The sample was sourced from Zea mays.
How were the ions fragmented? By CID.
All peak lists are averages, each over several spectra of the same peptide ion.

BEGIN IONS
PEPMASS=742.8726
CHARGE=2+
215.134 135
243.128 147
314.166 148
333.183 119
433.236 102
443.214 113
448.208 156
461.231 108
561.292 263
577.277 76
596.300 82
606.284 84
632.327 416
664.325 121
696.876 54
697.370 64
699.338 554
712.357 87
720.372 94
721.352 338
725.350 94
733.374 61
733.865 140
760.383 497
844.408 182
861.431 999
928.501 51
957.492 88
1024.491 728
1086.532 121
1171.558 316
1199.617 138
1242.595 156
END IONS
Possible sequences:
* ELAFYTQALDGTR - 99%
Modifications: none | Formula: C66H101N17O22 | Monoisotopic mass: 1483.7307 Da | Share of listed intensity explained: 68% | Bond coverage: 9 of 12 | Stretches of unproven order: E1-L2, G11-R13
What each peak is:
* 215.134 = a2
* 243.128 = b2
* 314.166 = b3
* 333.183 = y3
* 433.236 = a4
* 448.208 = y4
* 461.231 = b4
* 561.292 = y5
* 577.277 = y10-H2O++
* 606.284 = b5-H2O
* 632.327 = y6
* 760.383 = y7
* 844.408 = y8-NH3
* 861.431 = y8
* 1024.491 = y9
* 1171.558 = y10
* 1242.595 = y11